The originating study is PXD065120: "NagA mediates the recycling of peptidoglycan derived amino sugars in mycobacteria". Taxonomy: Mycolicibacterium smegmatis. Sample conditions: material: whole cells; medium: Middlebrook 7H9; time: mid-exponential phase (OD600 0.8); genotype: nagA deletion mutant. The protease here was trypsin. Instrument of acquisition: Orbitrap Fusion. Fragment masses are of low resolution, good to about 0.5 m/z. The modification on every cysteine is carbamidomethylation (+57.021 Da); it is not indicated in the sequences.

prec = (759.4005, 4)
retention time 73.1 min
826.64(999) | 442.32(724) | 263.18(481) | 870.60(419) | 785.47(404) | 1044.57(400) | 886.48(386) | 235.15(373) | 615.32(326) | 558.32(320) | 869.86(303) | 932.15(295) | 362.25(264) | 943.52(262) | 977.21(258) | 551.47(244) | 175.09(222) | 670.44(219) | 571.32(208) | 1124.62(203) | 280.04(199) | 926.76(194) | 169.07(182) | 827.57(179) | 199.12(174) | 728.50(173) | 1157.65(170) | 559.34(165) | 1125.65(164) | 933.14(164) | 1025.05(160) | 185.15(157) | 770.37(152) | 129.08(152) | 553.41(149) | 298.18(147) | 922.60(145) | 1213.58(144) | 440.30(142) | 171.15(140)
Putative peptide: SRDLVVDTPVTLSPEDSVSDANALLHKR (very likely)
Modifications: none
Precursor error: -0.1 ppm
Bonds covered: 13 of 27
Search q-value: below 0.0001
Protein match: GMP reductase (guaB1, A0QYE8)
Order taken from the database: S1-V5, P9-V10, P14-V18, S19-D20, A21-L24, H26-K27
Explained peaks:
* 175.09 = y1
* 440.30 = y3
* 553.41 = y4
* 922.60 = y8
* 1124.62 = y10
* 826.64 = y15^2+
* 551.47 = y15^3+
* 869.86 = y16^2+
* 926.76 = y17^2+
* 977.21 = y18^2+
* 571.32 = b5
* 670.44 = b6
* 785.47 = b7
* 886.48 = b8